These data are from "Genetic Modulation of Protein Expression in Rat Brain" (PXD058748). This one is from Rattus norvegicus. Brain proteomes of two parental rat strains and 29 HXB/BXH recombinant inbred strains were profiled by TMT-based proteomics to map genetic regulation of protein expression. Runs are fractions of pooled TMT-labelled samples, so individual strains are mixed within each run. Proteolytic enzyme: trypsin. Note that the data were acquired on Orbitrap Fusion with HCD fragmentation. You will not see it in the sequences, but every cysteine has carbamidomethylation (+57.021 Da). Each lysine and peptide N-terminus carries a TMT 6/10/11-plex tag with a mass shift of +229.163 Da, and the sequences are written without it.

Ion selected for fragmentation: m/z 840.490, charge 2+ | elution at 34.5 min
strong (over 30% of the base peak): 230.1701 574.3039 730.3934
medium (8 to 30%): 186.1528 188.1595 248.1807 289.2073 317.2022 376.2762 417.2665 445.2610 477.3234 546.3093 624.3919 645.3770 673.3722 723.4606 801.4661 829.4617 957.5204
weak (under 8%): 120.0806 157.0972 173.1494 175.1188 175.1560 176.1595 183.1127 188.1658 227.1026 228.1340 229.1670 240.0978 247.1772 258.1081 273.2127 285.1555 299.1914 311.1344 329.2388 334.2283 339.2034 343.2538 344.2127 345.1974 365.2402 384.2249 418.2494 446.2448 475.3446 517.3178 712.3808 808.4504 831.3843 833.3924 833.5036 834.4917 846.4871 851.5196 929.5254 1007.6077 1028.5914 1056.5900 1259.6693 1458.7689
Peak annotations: tag ion at 230.1701 | b3 at 574.3039 | b5 at 730.3934 | a3 at 546.3093 | y1 at 376.2762 | b7 at 957.5204 | b1 at 317.2022 | b6 at 829.4617 | b4 at 673.3722 | y2 at 477.3234 | y3 at 624.3919 | b2 at 445.2610 | a6 at 801.4661 | a1 at 289.2073 | a2 at 417.2665 | a4 at 645.3770 | y4 at 723.4606 | internal-GVQ at 285.1555 | b8 at 1056.5900 | y7 at 1007.6077 | F immonium at 120.0806 | internal-VQ at 228.1340 | internal-QE at 258.1081 | y5 at 851.5196 | internal-VGVQ at 384.2249 | a7 at 929.5254 | y5-NH3 at 834.4917 | internal-VG at 157.0972 | a8 at 1028.5914 | y5-H2O at 833.5036 | b5-H2O at 712.3808 | internal-QE-H2O at 240.0978
Likeliest peptide: SQEVGVQVFTK [secure]
PTMs: only the fixed ones
Formula: C70[13C]8H128N16[15N]2O22
Theoretical neutral mass: 1678.9660 Da
Cleavages seen: 10 of 10
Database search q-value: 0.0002
Protein match: Transforming growth factor, beta receptor associated protein 1 (Tgfbrap1, A0A0G2JV19)
Location: 615-625
Protein's organism: Rattus norvegicus